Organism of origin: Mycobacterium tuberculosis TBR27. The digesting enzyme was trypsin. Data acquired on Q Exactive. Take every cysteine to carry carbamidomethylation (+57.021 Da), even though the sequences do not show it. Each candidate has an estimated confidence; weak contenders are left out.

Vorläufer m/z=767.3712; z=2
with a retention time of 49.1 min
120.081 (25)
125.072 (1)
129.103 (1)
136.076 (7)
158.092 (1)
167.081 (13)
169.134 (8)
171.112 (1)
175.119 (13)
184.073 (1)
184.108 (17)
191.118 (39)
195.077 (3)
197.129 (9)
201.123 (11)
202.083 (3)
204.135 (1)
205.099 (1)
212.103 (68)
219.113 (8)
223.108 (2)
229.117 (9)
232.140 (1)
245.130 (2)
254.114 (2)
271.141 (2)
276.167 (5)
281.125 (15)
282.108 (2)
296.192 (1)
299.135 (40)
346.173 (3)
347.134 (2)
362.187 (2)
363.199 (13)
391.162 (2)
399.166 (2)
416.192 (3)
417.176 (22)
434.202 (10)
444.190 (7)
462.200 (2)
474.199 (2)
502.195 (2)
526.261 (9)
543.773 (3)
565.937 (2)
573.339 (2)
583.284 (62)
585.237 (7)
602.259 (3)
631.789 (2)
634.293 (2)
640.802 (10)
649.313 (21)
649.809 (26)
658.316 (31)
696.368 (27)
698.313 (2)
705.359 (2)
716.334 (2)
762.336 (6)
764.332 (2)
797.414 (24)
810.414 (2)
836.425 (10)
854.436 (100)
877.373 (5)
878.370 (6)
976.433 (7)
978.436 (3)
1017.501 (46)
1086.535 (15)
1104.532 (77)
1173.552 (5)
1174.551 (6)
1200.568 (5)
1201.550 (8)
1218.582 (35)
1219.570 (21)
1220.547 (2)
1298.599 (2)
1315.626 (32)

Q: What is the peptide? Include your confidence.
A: AFPNSYGTLGYSTR
How sure: 99%

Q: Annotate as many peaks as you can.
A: y1 (175.119), y2 (276.167), y3 (363.199), y4 (526.261), y5 (583.284), y6 (696.368), y7 (797.414), y8 (854.436), y9 (1017.501), y10 (1104.532), y11 (1218.582), y12 (1315.626), y12(2+) (658.316), b2 (219.113), y1-NH3 (158.092), y3-NH3 (346.173), y8-H2O (836.425), y11-H2O (1200.568), y11-NH3 (1201.550), y12-NH3 (1298.599), y12-H2O(2+) (649.313), y12-NH3(2+) (649.809), a2 (191.118), internal LG (171.112), internal NS-H2O (184.073), internal PN-CO (184.108), internal NS (202.083), internal PN (212.103), internal FP (245.130), internal PNS-H2O (281.125), internal PNS (299.135), internal PNSY (462.200), imm(F) (120.081), imm(Y) (136.076), y11 M+1 (1219.570)

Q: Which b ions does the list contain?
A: b2.